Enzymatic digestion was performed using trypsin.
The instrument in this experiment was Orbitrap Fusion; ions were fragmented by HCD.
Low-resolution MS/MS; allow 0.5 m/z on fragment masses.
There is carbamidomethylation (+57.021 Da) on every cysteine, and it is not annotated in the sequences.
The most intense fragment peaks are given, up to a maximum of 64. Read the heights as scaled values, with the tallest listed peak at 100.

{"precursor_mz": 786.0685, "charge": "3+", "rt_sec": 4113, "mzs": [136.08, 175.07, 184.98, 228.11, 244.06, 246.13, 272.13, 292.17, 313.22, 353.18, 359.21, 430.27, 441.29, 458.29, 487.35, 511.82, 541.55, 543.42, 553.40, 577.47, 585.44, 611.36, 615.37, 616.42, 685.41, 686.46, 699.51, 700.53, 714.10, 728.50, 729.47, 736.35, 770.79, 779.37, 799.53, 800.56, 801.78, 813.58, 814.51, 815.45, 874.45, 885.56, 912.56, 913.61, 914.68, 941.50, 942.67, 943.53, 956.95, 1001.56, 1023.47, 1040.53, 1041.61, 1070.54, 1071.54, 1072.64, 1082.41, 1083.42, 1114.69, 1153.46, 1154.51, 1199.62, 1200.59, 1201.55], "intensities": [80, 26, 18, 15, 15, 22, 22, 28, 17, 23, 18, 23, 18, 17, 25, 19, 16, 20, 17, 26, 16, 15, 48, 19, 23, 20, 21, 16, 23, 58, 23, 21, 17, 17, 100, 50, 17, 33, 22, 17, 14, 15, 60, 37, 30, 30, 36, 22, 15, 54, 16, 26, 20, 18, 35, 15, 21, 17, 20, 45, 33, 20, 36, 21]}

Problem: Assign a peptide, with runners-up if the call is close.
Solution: LAQNPQDDEAAYQLAIQQLAR
How sure: near certain, 99%
Runners-up: none in contention

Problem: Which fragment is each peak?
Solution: {"immonium Y": 136.08, "y1": 175.07, "y2-H2O": 228.11, "y2": 246.13, "b3": 313.22, "y3": 359.21, "y4": 487.35, "b11++": 577.47, "y5": 615.37, "y5 iso1": 616.42, "y6": 728.50, "y6 iso1": 729.47, "b14++": 779.37, "y7": 799.53, "y7 iso1": 800.56, "y8": 912.56, "y8 iso1": 913.61, "y9": 1040.53, "y9 iso1": 1041.61, "b10": 1082.41, "b10 iso1": 1083.42, "b11": 1153.46, "b11 iso1": 1154.51}

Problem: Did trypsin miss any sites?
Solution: Missed sites: 0.

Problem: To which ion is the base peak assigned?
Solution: The annotation at m/z 799.53 is y7, which stands for the last 7 residues (AIQQLAR), charge 1+.

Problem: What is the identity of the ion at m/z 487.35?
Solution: The ion at m/z 487.35 is y4, corresponding to the last 4 residues (QLAR), charge 1+.